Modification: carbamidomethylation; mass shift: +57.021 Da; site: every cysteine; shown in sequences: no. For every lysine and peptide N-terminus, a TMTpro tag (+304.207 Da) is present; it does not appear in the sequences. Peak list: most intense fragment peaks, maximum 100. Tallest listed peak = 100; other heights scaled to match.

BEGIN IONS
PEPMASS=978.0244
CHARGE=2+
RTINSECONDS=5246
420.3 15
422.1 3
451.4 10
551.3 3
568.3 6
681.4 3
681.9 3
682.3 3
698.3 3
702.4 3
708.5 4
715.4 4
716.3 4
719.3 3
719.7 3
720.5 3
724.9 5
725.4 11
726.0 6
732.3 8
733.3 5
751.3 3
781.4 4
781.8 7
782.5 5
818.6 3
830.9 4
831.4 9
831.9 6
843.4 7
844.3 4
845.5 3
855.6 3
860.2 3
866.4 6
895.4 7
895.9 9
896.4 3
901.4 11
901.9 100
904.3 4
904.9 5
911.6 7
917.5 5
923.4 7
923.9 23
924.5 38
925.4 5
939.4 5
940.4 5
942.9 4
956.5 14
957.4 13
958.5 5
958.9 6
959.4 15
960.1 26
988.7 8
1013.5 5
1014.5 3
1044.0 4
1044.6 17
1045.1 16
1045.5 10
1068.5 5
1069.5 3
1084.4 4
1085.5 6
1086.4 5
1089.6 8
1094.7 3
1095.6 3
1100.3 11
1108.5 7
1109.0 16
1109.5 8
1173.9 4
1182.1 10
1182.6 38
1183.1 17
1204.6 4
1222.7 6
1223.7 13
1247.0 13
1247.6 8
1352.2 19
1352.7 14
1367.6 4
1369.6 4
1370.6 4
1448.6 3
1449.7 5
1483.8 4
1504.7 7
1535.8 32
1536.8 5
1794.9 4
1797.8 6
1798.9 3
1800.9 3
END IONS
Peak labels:
y1 +K 451.4
y4 +SGL 708.5
y5 +F 855.6
y7 +FS 1089.6
y8 +D 1204.6
y9 +Y 1367.6
y11 +PA 1535.8
b1 +D 420.3
b4 +PAY 751.3
b5 +D 866.4
b6 +F 1013.5
b7 +S 1100.3
b8 +F 1247.6
b11 +SGL 1504.7
y6-18 924.5
b6+i 1014.5
y11+i 1536.8
Candidates:
#1 DPAYDFSFSGLK [85%]
#2 DAPYDFSFSGLK [5%]
The evidence is split between these peptides.
Formula: C79[13C]14H137N15[15N]4O26; Calculated mass: 1954.0333 Da; Error: +0.5 ppm; Intensity explained: 19%; Cleavages seen: 8 of 11

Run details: Source species: Streptomyces formicae. Recorded for this sample: material: whole-cell biomass; medium: SFM agar; time: 5 days growth. enzyme=trypsin. The spectra come from Orbitrap Eclipse, and fragmentation was by CID. Fragments were measured at unit resolution, so match them within 0.5 m/z.